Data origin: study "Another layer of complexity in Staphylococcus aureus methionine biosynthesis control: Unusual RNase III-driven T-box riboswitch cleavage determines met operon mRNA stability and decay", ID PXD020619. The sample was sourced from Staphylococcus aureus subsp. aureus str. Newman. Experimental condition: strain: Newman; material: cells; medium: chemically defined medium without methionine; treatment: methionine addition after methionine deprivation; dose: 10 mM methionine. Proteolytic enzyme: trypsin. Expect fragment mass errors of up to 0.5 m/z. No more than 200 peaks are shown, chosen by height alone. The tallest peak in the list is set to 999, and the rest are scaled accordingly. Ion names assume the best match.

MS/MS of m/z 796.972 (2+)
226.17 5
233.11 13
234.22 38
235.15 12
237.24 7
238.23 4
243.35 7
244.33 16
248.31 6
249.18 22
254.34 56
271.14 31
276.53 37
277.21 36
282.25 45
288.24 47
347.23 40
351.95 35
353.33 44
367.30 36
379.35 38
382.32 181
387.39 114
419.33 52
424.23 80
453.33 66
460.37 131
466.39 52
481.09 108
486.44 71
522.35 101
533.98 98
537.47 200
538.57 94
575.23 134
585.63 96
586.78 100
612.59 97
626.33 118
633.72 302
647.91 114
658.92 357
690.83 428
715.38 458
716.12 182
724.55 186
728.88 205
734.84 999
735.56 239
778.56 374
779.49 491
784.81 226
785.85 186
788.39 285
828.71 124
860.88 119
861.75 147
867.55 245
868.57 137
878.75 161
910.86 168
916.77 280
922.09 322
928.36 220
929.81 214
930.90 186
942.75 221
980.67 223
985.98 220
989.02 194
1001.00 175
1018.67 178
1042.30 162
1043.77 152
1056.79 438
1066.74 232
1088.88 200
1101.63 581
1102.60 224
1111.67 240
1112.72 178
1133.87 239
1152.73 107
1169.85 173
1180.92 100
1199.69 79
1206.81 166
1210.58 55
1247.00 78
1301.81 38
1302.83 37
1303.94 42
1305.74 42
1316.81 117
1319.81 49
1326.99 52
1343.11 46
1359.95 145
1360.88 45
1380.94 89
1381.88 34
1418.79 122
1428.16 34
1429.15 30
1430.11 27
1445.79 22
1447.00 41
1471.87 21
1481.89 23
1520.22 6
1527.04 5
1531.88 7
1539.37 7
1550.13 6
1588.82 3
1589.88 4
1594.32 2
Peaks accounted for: y2 at 234.22, b3-H2O at 282.25, y3 at 347.23, y4 at 460.37, y9 2+ at 533.98, y12 2+ at 690.83, p-H2O 2+ at 788.39, y8 at 929.81, b9 at 1018.67, y9 at 1066.74, b10 at 1133.87, y10 at 1180.92, b11 at 1247.00, b12-NH3 at 1343.11, b12 at 1359.95, b12 13C at 1360.88, y12 at 1380.94, y12 13C at 1381.88, b13 at 1447.00
Top hit: IVSLNHQILDLLSK
Estimated confidence: 99%
Could also be: none
Formula: C72H125N19O21
Intensity explained: 16%
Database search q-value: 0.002
Protein: DAHP synthetase-chorismate mutase (NWMN_1630, A0A0H3K927)
Location: 12-25
Precursor neutral mass: 1591.929 Da
Order not shown by the fragments: I1-V2, S3-L4, Q7-L9